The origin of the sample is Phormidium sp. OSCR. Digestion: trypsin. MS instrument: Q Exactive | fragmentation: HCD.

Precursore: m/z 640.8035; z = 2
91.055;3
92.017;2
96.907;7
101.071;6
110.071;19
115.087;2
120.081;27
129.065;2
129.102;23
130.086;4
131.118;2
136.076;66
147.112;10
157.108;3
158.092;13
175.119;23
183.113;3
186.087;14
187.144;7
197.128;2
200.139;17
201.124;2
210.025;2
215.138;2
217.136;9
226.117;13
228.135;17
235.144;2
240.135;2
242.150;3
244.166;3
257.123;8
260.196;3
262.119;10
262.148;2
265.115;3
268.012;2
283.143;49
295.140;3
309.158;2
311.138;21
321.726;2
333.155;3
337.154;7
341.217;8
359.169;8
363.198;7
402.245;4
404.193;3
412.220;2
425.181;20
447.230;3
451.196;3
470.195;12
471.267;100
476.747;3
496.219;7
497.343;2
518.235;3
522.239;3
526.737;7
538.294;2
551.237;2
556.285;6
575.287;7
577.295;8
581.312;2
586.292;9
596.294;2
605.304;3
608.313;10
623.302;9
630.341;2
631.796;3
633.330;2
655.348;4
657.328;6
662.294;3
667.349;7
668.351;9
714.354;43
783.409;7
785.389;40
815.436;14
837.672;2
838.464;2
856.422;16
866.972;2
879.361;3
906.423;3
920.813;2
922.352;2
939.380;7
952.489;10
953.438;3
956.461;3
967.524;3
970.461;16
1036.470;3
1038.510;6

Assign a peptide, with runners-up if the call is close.
YFNAAGADPQAR (near certain)

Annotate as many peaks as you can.
immonium Q	101.071
immonium F	120.081
AG internal	129.065
immonium Y	136.076
y1-H2O	157.108
y1-NH3	158.092
y1	175.119
NA internal	186.087
PQ internal	226.117
NAA internal	257.123
FN internal	262.119
a2	283.143
b2	311.138
FNA internal	333.155
FNAA internal	404.193
b3	425.181
y4	471.267
b4	496.219
y5	586.292
parent-H2O^2	631.796
y6	657.328
y7	714.354
y8	785.389
y9	856.422
y10-NH3	953.438
y10	970.461